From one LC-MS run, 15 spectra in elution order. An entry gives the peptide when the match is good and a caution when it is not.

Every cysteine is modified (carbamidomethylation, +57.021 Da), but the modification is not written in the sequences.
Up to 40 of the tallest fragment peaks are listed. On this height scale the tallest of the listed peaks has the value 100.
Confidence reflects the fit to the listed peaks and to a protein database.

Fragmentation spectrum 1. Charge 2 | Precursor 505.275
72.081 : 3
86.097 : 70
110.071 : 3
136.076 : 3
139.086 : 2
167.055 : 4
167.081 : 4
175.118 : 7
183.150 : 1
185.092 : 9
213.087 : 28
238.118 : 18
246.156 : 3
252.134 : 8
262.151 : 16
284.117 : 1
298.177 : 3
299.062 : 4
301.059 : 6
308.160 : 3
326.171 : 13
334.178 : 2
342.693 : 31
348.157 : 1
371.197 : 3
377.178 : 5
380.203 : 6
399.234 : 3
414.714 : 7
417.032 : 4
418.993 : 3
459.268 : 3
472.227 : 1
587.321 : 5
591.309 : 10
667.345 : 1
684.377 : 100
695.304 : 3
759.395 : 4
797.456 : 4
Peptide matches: {"DPIPQNVAR": "99%"}
Matched intensity: 71%
Peak identities: {"72.081": "imm(V)", "86.097": "imm(L/I)", "175.118": "y1", "185.092": "a2", "213.087": "b2", "246.156": "y2", "298.177": "a3", "308.160": "b3-H2O", "326.171": "b3", "334.178": "y6-NH3^2", "342.693": "y6^2", "399.234": "y7^2", "459.268": "y4", "587.321": "y5", "667.345": "y6-NH3", "684.377": "y6", "797.456": "y7"}

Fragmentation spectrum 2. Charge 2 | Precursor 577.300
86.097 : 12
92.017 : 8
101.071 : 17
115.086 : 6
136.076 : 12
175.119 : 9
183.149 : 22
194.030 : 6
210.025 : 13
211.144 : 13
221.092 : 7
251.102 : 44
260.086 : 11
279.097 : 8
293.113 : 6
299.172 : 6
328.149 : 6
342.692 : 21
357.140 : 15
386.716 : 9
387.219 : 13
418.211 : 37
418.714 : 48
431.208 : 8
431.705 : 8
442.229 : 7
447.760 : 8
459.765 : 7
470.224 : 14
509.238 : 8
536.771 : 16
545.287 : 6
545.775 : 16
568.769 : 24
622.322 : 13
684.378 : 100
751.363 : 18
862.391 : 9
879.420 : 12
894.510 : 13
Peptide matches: {"SGDPIPQNVAR": "45%"}
Peak identities: {"86.097": "imm(L/I)", "101.071": "imm(Q)", "175.119": "y1", "260.086": "b3", "342.692": "y6^2", "357.140": "b4", "442.229": "a5", "447.760": "y8^2", "470.224": "b5", "684.378": "y6", "894.510": "y8"}

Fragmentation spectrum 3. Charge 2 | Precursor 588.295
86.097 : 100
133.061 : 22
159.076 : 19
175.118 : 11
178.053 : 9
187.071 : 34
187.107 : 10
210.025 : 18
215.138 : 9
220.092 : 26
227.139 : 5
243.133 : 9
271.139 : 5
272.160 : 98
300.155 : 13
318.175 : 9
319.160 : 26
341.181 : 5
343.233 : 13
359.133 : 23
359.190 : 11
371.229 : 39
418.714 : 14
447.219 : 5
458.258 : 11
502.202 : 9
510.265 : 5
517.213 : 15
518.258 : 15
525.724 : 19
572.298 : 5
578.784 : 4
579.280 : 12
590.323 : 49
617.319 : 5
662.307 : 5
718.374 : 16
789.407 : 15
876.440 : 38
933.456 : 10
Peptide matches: {"DALSATVAEGNK": "90%"}
Matched intensity: 49%
Peak identities: {"86.097": "imm(L/I)", "159.076": "a2", "187.071": "b2", "272.160": "a3", "300.155": "b3", "318.175": "y3", "359.190": "int. SATV", "447.219": "y4", "518.258": "y5", "617.319": "y6", "718.374": "y7", "789.407": "y8", "876.440": "y9"}

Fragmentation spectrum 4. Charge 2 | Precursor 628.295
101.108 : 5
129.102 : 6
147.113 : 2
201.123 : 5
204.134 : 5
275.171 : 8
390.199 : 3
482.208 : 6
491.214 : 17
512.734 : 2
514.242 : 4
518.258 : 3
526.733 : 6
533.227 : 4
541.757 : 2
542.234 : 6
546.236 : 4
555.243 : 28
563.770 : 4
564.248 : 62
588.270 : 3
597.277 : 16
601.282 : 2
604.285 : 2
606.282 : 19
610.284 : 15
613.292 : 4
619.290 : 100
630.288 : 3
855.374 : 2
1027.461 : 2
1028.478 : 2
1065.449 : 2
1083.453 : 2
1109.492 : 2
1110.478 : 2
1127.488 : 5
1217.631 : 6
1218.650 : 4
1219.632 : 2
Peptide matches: unidentified

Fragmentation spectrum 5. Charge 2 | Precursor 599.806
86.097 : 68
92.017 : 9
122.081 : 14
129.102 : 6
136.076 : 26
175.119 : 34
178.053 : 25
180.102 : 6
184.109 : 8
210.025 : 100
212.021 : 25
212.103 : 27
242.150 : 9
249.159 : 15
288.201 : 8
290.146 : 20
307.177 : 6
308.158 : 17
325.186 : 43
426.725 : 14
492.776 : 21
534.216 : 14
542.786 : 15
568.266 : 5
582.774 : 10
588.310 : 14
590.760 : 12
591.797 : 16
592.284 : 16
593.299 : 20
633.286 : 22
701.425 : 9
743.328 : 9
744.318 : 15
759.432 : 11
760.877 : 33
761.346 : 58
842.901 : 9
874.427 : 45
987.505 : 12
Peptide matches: {"NPLIQVEDDR": "99%"}
Matched intensity: 50%
Peak identities: {"86.097": "imm(L/I)", "175.119": "y1", "184.109": "a2", "212.103": "b2", "242.150": "int. IQ", "290.146": "y2", "307.177": "b3-H2O", "308.158": "b3-NH3", "325.186": "b3", "534.216": "y4", "542.786": "y9^2", "633.286": "y5", "743.328": "y6-H2O", "744.318": "y6-NH3", "761.346": "y6", "874.427": "y7", "987.505": "y8"}

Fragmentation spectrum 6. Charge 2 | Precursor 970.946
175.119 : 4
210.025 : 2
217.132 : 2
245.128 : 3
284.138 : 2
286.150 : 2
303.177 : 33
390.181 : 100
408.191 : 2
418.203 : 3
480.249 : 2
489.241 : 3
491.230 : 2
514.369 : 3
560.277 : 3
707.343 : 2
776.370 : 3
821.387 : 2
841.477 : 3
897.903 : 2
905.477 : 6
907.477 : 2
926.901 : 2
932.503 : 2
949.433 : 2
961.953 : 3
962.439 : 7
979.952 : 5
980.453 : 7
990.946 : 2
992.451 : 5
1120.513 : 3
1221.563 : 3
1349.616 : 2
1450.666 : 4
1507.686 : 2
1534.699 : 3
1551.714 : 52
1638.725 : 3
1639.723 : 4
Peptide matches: {"FPYT[Dehydrated]TQTQGNNFAADQR": "75%"}
Peak identities: {"175.119": "y1", "217.132": "a2", "245.128": "b2", "286.150": "y2-NH3", "303.177": "y2", "390.181": "b3-H2O", "408.191": "b3", "418.203": "y3", "489.241": "y4", "491.230": "b4", "560.277": "y5", "707.343": "y6", "821.387": "b7", "949.433": "b8", "961.953": "prec-H2O^2", "962.439": "prec-NH3^2", "992.451": "y9", "1120.513": "b10", "1221.563": "y11", "1349.616": "y12", "1450.666": "y13", "1638.725": "b15", "1639.723": "b15 M+1"}

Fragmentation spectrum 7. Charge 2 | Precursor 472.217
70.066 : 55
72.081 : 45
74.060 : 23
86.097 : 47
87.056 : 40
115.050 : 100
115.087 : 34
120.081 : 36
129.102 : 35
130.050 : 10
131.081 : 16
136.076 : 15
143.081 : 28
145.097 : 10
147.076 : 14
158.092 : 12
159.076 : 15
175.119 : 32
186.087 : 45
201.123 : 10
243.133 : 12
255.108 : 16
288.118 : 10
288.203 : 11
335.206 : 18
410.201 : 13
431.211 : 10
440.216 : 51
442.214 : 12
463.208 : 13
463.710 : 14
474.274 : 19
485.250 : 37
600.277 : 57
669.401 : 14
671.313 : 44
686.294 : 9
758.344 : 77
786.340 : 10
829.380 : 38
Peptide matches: {"[Carbamyl]-AASADYFR": "85%"}
Matched intensity: 55%
Peak identities: {"87.056": "a1", "115.050": "b1", "120.081": "imm(F)", "131.081": "int. AS-CO", "136.076": "imm(Y)", "158.092": "a2", "159.076": "int. AS", "175.119": "y1", "186.087": "b2", "255.108": "b3-H2O", "463.208": "prec-H2O^2", "463.710": "prec-H2O^2 M+1", "485.250": "y3", "600.277": "y4", "671.313": "y5", "758.344": "y6", "829.380": "y7"}

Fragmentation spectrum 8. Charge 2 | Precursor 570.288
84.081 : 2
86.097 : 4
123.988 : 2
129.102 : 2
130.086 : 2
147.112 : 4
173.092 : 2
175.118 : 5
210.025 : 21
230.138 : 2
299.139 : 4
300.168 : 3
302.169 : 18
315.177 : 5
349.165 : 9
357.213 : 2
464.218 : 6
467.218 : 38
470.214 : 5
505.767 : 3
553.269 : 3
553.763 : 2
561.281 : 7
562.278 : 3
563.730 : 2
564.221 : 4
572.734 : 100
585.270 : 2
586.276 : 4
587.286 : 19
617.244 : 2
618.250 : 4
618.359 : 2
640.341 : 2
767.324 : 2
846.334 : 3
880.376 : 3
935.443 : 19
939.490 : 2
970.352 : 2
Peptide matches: {"EAGELPFNIK, carrying a sodium ion in place of a proton (+21.982 Da) at an undetermined site": "40%"}
Peak identities: {"84.081": "imm(K-NH3)", "86.097": "imm(L/I)", "129.102": "y1-H2O", "130.086": "y1-NH3", "147.112": "y1", "173.092": "a2", "357.213": "y3-NH3", "505.767": "y9^2", "561.281": "prec-H2O^2", "618.359": "y5", "880.376": "b8", "939.490": "y8"}

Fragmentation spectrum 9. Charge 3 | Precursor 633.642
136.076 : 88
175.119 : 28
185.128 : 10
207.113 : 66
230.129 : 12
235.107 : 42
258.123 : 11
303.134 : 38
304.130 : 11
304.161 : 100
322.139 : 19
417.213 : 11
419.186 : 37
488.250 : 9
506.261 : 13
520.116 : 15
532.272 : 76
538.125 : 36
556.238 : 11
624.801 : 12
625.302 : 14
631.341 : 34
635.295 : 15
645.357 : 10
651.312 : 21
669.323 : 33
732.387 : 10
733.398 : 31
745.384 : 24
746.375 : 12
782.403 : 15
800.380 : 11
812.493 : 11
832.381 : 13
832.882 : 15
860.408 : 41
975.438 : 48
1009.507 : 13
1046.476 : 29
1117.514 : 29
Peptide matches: {"YASYALIAADN[Deamidated]NVLDER": "75%", "YASYALIAADNN[Deamidated]VLDER": "25%"}
Same sequence; the site is what is uncertain.
Peak identities (top candidate): {"136.076": "imm(Y)", "175.119": "y1", "185.128": "int. AL", "207.113": "a2", "235.107": "b2", "258.123": "y4-NH3^2", "304.130": "b3-H2O", "304.161": "y2", "322.139": "b3", "419.186": "y3", "532.272": "y4", "556.238": "b5", "631.341": "y5", "651.312": "b6-H2O", "669.323": "b6", "745.384": "y6", "782.403": "b7", "860.408": "y7", "975.438": "y8", "1046.476": "y9", "1117.514": "y10"}

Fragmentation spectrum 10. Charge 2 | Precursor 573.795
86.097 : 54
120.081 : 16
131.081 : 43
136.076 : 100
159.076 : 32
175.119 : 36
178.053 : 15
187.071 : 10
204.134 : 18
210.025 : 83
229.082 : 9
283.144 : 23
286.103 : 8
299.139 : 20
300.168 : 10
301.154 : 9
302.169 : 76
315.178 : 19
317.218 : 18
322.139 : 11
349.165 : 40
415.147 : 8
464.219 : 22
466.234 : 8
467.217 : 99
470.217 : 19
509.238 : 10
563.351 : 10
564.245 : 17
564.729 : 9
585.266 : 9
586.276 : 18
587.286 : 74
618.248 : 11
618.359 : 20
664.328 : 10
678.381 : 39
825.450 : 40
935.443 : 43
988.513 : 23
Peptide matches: {"SAYFDFVIGK": "99%"}
Matched intensity: 36%
Peak identities: {"86.097": "imm(L/I)", "120.081": "imm(F)", "131.081": "a2", "136.076": "imm(Y)", "159.076": "b2", "204.134": "y2", "317.218": "y3", "322.139": "b3", "509.238": "int. FDFV", "563.351": "y5", "678.381": "y6", "825.450": "y7", "988.513": "y8"}

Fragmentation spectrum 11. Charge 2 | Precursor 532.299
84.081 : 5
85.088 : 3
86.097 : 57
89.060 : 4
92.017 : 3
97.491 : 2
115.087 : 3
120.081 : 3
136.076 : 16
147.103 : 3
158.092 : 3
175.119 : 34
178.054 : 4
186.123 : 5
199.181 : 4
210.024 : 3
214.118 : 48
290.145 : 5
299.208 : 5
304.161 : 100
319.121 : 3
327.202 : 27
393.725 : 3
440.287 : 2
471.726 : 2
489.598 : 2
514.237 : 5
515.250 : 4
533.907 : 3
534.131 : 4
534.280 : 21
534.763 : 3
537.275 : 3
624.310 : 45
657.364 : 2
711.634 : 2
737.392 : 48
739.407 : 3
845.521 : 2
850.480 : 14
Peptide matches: {"[Carbamyl]-GLLLSNTFR": "85%"}
Matched intensity: 58%
Peak identities: {"86.097": "imm(L/I)", "120.081": "imm(F)", "158.092": "y1-NH3", "175.119": "y1", "186.123": "a2", "214.118": "b2", "299.208": "a3", "327.202": "b3", "440.287": "b4", "537.275": "y4", "624.310": "y5", "737.392": "y6", "850.480": "y7"}

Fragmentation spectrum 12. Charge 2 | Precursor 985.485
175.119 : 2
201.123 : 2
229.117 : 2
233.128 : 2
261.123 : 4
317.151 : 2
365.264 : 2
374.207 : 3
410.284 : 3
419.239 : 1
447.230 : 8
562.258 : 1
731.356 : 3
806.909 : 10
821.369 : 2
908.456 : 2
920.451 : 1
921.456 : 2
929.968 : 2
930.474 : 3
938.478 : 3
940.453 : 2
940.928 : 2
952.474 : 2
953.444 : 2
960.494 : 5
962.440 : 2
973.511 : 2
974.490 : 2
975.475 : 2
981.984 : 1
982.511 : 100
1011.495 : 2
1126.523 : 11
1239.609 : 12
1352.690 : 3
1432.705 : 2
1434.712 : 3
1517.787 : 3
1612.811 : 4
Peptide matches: {"DLEPYIIN[Deamidated]SEFTALESK": "90%"}
Matched intensity: 23%
Peak identities: {"201.123": "a2", "229.117": "b2", "374.207": "int. PYI", "731.356": "b6", "806.909": "y14^2", "1011.495": "y9", "1126.523": "y10", "1239.609": "y11", "1352.690": "y12", "1612.811": "y14"}

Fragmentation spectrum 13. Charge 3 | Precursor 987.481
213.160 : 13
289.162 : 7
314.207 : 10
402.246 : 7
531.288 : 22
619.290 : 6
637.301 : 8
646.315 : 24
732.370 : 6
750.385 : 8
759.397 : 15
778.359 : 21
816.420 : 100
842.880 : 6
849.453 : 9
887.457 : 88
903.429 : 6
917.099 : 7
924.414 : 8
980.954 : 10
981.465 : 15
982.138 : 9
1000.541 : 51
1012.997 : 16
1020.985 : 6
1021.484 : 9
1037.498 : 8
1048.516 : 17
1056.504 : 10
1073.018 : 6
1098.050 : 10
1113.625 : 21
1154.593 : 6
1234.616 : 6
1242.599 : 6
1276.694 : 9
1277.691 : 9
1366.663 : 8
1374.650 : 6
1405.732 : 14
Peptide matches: {"IVTYCLVAGGTGPLDEYLIAGIDEINR + a calcium ion in place of two protons (+37.947 Da) (site open)": "90%"}
Peak identities: {"213.160": "b2", "289.162": "y2", "314.207": "b3", "402.246": "y3", "531.288": "y4", "619.290": "b5-H2O", "637.301": "b5", "646.315": "y5", "732.370": "b6-H2O", "750.385": "b6", "759.397": "y6", "816.420": "y7", "849.453": "b7", "887.457": "y8", "1000.541": "y9", "1020.985": "y19^2", "1021.484": "y19^2 M+1", "1056.504": "y20^2", "1113.625": "y10", "1242.599": "y23^2", "1276.694": "y11", "1277.691": "y11 M+1", "1374.650": "y25^2", "1405.732": "y12"}

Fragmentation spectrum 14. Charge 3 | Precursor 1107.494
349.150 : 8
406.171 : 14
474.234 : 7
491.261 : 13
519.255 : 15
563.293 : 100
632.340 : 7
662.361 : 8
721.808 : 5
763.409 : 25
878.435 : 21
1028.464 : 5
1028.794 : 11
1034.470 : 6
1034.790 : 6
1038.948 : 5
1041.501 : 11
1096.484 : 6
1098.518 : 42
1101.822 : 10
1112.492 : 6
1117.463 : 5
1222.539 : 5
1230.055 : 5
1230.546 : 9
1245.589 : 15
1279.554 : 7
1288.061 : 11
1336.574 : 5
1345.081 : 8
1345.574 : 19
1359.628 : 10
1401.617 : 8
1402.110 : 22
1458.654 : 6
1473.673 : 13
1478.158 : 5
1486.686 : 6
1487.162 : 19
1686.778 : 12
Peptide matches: {"GYQGLIDDLLNSDEYLNNFGYDTVPYQR plus a calcium ion in place of two protons (+37.947 Da), site not determined": "90%"}
Peak identities: {"349.150": "b3", "406.171": "b4", "491.261": "a5", "519.255": "b5", "563.293": "y4", "632.340": "b6", "662.361": "y5", "763.409": "y6", "878.435": "y7", "1041.501": "y8", "1098.518": "y9", "1101.822": "prec-NH3^3", "1245.589": "y10", "1345.081": "y22^2", "1345.574": "y22^2 M+1", "1359.628": "y11", "1401.617": "y23^2", "1402.110": "y23^2 M+1", "1473.673": "y12", "1478.158": "y25-NH3^2"}

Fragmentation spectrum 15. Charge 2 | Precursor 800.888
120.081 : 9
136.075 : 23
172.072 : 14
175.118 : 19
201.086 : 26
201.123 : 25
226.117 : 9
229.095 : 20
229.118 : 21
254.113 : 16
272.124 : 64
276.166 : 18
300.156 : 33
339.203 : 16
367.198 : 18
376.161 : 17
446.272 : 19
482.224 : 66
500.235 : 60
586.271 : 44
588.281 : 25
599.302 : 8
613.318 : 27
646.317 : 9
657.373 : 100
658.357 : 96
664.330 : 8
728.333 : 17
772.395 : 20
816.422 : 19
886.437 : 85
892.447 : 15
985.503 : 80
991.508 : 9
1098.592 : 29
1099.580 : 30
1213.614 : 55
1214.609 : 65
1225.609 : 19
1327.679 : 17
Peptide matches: {"[Carbamyl]-QGFYAVVEAMIDSK": "40%"}
Peak identities: {"120.081": "imm(F)", "136.075": "imm(Y)", "172.072": "b1", "229.095": "b2", "376.161": "b3", "613.318": "y11^2", "646.317": "y6-H2O", "664.330": "y6", "892.447": "y8", "991.508": "y9", "1225.609": "y11"}

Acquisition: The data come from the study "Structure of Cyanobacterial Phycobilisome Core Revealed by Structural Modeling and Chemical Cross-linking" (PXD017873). Species: Synechocystis sp. PCC 6803 substr. GT-S. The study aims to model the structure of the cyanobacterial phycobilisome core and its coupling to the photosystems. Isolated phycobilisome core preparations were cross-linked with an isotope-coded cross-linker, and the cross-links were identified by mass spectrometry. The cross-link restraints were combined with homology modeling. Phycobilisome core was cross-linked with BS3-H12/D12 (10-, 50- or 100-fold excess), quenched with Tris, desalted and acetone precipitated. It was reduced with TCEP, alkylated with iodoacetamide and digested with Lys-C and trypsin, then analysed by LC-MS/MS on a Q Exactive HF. Digestion was done with trypsin. Instrument used: Q Exactive HF.